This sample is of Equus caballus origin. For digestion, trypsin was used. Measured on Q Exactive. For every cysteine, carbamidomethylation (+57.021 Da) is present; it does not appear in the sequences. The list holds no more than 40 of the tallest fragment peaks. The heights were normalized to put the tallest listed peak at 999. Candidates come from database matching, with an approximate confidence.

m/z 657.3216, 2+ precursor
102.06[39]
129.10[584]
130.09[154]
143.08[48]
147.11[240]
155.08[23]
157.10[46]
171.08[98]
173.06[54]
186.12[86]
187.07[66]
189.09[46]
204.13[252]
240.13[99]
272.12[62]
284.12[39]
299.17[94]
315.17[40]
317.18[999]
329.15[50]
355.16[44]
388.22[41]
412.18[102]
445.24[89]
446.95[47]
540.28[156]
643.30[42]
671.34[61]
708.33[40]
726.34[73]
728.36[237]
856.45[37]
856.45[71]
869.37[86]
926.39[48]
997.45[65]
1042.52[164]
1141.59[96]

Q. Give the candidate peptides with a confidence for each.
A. GDVGEKGPEGAP(+15.99)GK
P(correct): 0.90

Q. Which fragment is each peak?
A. 102.06: immonium E, 129.10: y1-H2O, 130.09: y1-NH3, 143.08: int P(+15.99)G-CO, 147.11: y1, 155.08: int GP, 157.10: int VG, 171.08: int P(+15.99)G, 173.06: b2, 186.12: y2-H2O, 187.07: int GE, 204.13: y2, 272.12: b3, 284.12: int GPE, 299.17: y3-H2O, 315.17: int GEK, 317.18: y3, 329.15: b4, 355.16: int PEGA, 388.22: y4, 445.24: y5, 643.30: b7, 671.34: y7, 728.36: y8, 856.45: y9, 997.45: b11, 1042.52: y11, 1141.59: y12

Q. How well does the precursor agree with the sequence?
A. Calculation gives m/z 657.3202, hence an error of +2.1 ppm.

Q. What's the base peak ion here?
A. m/z 317.18 corresponds to y3, i.e. the last 3 residues (PGK), charge 1+.

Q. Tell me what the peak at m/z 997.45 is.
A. The peak at m/z 997.45 is assigned to b11, which represents the first 11 residues (GDVGEKGPEGA), charge 1+.

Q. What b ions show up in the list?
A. b2, b3, b4, b7 and b11.